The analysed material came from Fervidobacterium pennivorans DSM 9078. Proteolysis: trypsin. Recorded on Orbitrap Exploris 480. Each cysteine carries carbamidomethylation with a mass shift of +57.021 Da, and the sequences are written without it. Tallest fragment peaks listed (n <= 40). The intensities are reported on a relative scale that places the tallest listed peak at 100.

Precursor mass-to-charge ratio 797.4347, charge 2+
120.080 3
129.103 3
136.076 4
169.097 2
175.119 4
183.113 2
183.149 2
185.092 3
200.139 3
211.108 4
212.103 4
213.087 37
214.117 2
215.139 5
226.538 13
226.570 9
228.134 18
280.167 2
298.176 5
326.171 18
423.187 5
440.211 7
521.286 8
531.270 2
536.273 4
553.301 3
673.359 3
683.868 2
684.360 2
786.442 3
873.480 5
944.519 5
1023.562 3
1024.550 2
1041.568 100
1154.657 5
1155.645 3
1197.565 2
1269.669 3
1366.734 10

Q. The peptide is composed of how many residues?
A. Length: 14 residues.

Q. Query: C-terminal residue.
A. R (arginine).

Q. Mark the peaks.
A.
1041.568 → y9+
213.087 → PD internal
228.134 → b2+
326.171 → PDI internal
1366.734 → y12+
521.286 → y9++
440.211 → b4+
873.480 → y7+
1154.657 → y10+
944.519 → y8+
423.187 → b4-NH3+
175.119 → y1+
212.103 → NP internal
211.108 → b2-NH3+
536.273 → b5-NH3+
200.139 → a2+
1269.669 → y11+
185.092 → PD-CO internal
673.359 → y5+
786.442 → y6+
1023.562 → y9-H2O+
553.301 → b5+
683.868 → y12++
1024.550 → y9-NH3+
169.097 → PA internal

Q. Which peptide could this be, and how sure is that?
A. INPDIPASLQEQIR [confident]

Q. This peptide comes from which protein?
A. Uncharacterized protein (Ferpe_1335, H9UD19), residues 49 to 62.

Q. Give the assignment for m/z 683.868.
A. At m/z 683.868 the ion is y12++, which denotes the last 12 residues (PDIPASLQEQIR), charge 2+.

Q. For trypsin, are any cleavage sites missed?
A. No missed sites.

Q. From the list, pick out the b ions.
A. b2, b4 and b5.